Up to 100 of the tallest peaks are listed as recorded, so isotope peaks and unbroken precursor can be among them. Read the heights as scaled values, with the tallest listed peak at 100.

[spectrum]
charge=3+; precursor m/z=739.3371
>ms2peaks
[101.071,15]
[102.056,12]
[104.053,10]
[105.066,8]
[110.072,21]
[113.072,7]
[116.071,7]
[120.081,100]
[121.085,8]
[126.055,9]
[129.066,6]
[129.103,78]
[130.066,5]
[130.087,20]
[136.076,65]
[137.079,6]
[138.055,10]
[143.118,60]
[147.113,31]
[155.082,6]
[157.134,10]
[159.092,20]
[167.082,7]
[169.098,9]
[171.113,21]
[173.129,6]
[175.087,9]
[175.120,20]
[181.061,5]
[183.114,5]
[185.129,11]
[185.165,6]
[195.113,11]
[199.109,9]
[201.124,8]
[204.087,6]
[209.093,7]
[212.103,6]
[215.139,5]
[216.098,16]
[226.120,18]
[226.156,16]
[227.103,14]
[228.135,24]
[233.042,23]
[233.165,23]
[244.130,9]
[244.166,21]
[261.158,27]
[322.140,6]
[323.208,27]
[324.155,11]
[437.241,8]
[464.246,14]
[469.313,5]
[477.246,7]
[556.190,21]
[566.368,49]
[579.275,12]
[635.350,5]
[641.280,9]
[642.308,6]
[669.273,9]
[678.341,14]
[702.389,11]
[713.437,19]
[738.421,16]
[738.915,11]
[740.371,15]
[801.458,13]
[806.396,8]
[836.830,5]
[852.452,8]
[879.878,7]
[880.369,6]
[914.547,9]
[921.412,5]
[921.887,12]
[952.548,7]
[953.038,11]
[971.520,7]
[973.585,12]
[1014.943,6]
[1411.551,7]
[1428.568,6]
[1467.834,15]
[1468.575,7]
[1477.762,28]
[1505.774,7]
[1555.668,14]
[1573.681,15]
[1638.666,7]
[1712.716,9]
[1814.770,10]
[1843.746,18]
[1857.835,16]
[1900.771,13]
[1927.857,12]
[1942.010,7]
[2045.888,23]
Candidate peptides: {"GIGMGNIGPAGMGMEGIGFGINK, carrying a calcium ion in place of two protons (+37.947 Da) at an undetermined site": "40%", "something unlisted": "60%"}
Observed mass: 2214.989 Da
Annotated peaks: 104.053 is Imm-M, 120.081 is Imm-F, 121.085 is Imm-F isotope, 129.103 is y(1)-H2O+, 130.087 is y(1)-NH3+, 143.118 is a(2)+, 147.113 is y(1)+, 171.113 is b(2)+, 226.120 is int(GPA), 228.135 is b(3)+, 244.130 is y(2)-NH3+, 261.158 is y(2)+, 635.350 is y(6)+, 1014.943 is y(21)-NH3++, 1411.551 is b(15)+, 1468.575 is b(16)+, 1555.668 is y(16)-H2O+, 1573.681 is y(16)+, 1638.666 is b(18)+, 1857.835 is y(19)+, 2045.888 is y(21)+

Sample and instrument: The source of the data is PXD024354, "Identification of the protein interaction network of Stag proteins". Sample species: Homo sapiens. Digest: trypsin. The spectra were recorded on Q Exactive. Fragment m/z values are singly charged equivalents where a charge could be assigned, and as recorded otherwise.